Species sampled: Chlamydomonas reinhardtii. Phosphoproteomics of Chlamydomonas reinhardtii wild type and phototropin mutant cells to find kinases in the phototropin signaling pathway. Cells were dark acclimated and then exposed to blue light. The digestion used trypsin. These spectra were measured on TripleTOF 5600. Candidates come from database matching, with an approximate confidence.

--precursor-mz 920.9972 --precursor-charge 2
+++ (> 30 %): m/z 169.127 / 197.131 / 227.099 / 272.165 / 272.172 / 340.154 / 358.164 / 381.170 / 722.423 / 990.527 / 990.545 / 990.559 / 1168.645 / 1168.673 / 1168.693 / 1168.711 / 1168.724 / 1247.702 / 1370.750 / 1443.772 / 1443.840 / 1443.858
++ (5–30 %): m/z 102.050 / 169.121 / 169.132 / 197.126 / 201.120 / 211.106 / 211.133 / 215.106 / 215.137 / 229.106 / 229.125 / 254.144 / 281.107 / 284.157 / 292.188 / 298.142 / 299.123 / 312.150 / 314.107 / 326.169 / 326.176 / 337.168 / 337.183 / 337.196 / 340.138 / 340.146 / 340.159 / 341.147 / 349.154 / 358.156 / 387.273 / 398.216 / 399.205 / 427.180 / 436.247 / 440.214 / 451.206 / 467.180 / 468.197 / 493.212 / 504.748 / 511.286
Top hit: EVELSDPVENIGATLVR (confidence 90%)
Calculated monoisotopic mass: 1839.9578 Da | Intensity explained: 16% | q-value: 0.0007 | Measured neutral mass: 1839.980 Da | Order not fixed by the main ion series: E1-E3, S5-D6, P7-T14, L15-R17
Explained peaks: y3 +LVR at 387.27 | y11 at 1168.67 | y13 +SD at 1370.75 | b3 +EVE at 358.16 | b2-H2O at 211.11 | b3-H2O at 340.15 | a2 at 201.12